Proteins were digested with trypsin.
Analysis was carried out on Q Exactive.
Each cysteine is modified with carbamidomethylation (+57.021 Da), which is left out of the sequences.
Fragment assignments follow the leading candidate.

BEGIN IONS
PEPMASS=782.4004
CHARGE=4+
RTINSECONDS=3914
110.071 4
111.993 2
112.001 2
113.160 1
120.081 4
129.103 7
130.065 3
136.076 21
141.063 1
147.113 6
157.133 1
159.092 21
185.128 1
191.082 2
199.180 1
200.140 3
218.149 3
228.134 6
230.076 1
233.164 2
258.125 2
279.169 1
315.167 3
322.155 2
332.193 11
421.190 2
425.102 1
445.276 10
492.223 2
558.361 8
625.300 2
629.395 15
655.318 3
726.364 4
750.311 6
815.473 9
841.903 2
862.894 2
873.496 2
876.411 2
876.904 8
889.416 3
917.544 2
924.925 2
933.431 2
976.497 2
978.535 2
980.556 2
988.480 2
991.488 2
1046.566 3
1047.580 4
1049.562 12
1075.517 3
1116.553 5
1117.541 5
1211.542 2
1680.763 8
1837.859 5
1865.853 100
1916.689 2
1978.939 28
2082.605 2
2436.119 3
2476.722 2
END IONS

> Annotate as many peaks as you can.
147.11 = y1, 218.15 = y2, 332.19 = y3, 445.28 = y4, 558.36 = y5, 629.40 = y6, 815.47 = y7, 978.54 = y8, 1049.56 = y9, 655.32 = b6, 726.36 = b7, 889.42 = b8, 988.48 = b9, 1116.55 = b10, 1680.76 = b16, 876.41 = b17^2+, 1865.85 = b18, 933.43 = b18^2+, 1978.94 = b19, 129.10 = y1-H2O, 200.14 = y2-H2O, 315.17 = y3-NH3, 924.93 = b18-NH3^2+, 233.16 = a2, 1837.86 = a18, 157.13 = AI-CO internal, 185.13 = AI internal, 228.13 = VQ internal, 258.13 = WA internal, 492.22 = AYWA internal, 110.07 = imm(H), 120.08 = imm(F), 136.08 = imm(Y), 159.09 = imm(W)

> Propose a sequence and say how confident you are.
{"IFGAEHAYVQPHSGADANIVAYWAILNAK": "99%"}

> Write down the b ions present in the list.
b6, b7, b8, b9, b10, b16, b17, b18 and b19.